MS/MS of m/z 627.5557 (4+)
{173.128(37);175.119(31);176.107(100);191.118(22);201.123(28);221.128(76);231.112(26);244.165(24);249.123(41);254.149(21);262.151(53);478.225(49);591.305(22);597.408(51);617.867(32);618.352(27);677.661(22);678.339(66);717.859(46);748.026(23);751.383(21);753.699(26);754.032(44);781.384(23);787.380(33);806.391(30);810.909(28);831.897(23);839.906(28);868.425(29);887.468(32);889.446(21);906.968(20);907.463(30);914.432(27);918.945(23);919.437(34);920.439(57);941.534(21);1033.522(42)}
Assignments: 175.119 y1, 262.151 y2, 478.225 y4, 591.305 y5, 678.339 y6, 806.391 y7, 920.439 y8, 1033.522 y9, 717.859 y13^2, 810.909 y15^2, 868.425 y16^2, 918.945 y17^2, 677.661 y19^3, 753.699 y21^3, 787.380 y22^3, 249.123 b2, 231.112 b2-H2O, 221.128 a2, 173.128 internal TV-CO, 201.123 internal TV, 754.032 y21^3 13C
Putative peptide: FTVEGHTDSVGSEKLNQSLSESR
Reliability: 99%
Not ruled out: -
Mods: none
Elemental formula: C104H167N31O41
Mass error: +0.0 ppm
Intensity explained: 58%
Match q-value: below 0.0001
Neutral mass: 2506.194 Da
Residues the ladder does not order: V3-E4, G5-H6, S9-V10, G11-K14, S20-E21

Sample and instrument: Biological source: Maribacter sp. MAR_2009_72. Sample conditions: strain: MAR_2009_72 (DSM 29384); material: cells; medium: HaHa_100V with 0.3 g/L casamino acids; treatment: galactose; dose: 2 g/L; time: harvest at OD600 0.25. Protease for the digest: trypsin. Spectra were acquired by HCD fragmentation; the instrument was Q Exactive HF.